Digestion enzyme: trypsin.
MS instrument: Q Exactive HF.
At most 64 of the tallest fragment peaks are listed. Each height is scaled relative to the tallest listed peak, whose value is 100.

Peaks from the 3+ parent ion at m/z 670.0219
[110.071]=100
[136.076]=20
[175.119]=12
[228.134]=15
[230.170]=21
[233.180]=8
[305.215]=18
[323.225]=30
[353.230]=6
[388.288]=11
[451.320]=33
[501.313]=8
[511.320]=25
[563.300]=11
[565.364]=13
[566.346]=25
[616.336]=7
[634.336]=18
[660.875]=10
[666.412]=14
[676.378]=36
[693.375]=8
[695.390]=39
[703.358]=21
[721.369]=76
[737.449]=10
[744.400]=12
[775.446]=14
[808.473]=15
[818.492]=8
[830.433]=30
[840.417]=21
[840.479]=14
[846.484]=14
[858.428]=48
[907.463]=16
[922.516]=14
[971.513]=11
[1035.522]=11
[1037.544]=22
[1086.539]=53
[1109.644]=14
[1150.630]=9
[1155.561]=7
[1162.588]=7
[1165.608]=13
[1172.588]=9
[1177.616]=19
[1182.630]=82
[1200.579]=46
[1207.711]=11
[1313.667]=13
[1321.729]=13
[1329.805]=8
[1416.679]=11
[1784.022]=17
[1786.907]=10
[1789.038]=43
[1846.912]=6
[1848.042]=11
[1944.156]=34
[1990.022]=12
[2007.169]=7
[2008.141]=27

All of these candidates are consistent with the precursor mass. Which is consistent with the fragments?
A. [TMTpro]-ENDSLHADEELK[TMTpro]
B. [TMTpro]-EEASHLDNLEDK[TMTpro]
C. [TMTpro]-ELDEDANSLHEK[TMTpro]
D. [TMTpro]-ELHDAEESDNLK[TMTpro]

Choose B, [TMTpro]-EEASHLDNLEDK[TMTpro]. Series b and y, matched ions: 1 for A, 15 for B, 1 for C and 1 for D.

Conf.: high, 99%
Annotation:
immonium H 110.071
int NL 228.134
cleaved tag 305.215
y(1) 451.320
b(2) 563.300
y(2) 566.346
b(3) 634.336
a(4) 693.375
y(3) 695.390
b(4)-H2O 703.358
b(4) 721.369
y(4) 808.473
a(5) 830.433
b(5)-H2O 840.417
b(5) 858.428
y(5) 922.516
b(6) 971.513
y(6) 1037.544
b(7) 1086.539
y(7) 1150.630
a(8) 1172.588
b(8) 1200.579
b(9) 1313.667